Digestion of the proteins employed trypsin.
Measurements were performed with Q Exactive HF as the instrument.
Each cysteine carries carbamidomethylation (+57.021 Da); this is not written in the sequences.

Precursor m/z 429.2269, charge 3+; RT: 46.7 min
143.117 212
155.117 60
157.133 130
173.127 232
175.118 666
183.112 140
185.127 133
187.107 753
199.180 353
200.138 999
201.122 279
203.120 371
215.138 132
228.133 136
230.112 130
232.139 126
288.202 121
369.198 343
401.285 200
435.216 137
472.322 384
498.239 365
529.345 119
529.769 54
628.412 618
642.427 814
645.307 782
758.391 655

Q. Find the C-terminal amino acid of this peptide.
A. R (arginine).

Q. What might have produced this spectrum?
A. NLATQLFEHGR (very strong, 99%)

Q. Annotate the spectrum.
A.
- a2, 200.138
- y5, 645.307
- y1, 175.118
- y6, 758.391
- y4, 498.239
- y3, 369.198
- y7-NH3^2, 435.216
- b2, 228.133
- int. LA, 185.127
- int. TQ, 230.112
- int. LA-CO, 157.133
- y2, 232.139
- y9^2, 529.769

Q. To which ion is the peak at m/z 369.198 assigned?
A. m/z 369.198 is due to y3, that is, the last 3 residues (HGR), charge 1+.

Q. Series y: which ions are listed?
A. y1, y2, y3, y4, y5, y6 and y9.

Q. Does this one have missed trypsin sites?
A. None.